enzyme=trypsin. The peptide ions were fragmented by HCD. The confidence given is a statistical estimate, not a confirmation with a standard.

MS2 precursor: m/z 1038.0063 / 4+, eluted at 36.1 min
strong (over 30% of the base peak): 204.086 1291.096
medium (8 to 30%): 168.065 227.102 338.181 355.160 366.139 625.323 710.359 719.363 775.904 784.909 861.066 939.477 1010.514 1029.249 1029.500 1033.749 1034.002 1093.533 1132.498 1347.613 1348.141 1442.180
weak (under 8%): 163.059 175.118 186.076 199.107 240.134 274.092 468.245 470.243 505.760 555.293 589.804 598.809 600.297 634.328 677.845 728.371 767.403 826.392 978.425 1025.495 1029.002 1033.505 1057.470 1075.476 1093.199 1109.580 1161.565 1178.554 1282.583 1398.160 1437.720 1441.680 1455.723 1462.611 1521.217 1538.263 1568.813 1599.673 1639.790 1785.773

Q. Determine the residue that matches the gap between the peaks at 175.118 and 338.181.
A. Peak-to-peak difference 163.063; matches tyrosine (Y), residue mass 163.063.

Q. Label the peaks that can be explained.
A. y1 at 175.118, y2 at 338.181, y8 at 978.425, y9 at 1075.476, y10 at 1132.498, y13 at 1462.611, y14 at 1599.673, y16 at 1785.773, y19(2+) at 1057.470, y23(2+) at 1291.096, y23(3+) at 861.066, y25(2+) at 1398.160, y26(2+) at 1441.680, b5 at 600.297, b7 at 826.392, b8 at 939.477, b8(2+) at 470.243, b9 at 1010.514, b9(2+) at 505.760, b10 at 1109.580, b10(2+) at 555.293, b11(2+) at 598.809, b12(2+) at 634.328, b13(2+) at 677.845, b14 at 1455.723, b14(2+) at 728.371, b15 at 1568.813, b15(2+) at 784.909, y23-17(2+) at 1282.583, b4-18 at 468.245, b11-18(2+) at 589.804, b12-18(2+) at 625.323, b14-18 at 1437.720, b14-18(2+) at 719.363, b15-18(2+) at 775.904, parent-18(4+) at 1033.505, parent-17(4+) at 1033.749, int(PE-28) at 199.107, int(PE) at 227.102, int(PEQ) at 355.160, parent-17(4+) M+1 at 1034.002, y26(2+) M+1 at 1442.180

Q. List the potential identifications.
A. VKEENPEIAVSASTIPEQIQSLSVHDSQGPPNANEDYR
Estimated probability: 99%
Close rivals: none close

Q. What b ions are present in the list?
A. b5, b7, b8, b9, b10, b11, b12, b13, b14 and b15.

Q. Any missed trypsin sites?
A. The number of missed sites is 1: after K2.

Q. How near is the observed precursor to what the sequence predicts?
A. Calc. m/z 1038.0056, error +0.6 ppm.

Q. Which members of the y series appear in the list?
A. y1, y2, y8, y9, y10, y13, y14, y16, y19, y23, y25 and y26.